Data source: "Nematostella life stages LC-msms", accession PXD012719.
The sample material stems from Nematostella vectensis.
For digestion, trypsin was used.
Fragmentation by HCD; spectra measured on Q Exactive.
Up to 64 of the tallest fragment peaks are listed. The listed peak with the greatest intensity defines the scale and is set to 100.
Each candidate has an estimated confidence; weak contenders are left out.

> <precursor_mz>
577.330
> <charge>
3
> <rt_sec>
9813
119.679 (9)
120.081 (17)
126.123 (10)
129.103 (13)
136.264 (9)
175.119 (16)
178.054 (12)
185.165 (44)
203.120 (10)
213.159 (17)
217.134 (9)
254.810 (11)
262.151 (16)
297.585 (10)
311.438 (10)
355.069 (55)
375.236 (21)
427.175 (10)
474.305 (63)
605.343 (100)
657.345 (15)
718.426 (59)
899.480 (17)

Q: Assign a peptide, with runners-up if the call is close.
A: LVESEVLEILMVLSR - 0.99

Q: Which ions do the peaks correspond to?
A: y(1) at 175.119, a(2) at 185.165, b(2) at 213.159, y(2) at 262.151, y(3) at 375.236, y(4) at 474.305, y(5) at 605.343, b(6) at 657.345, y(6) at 718.426, b(8) at 899.480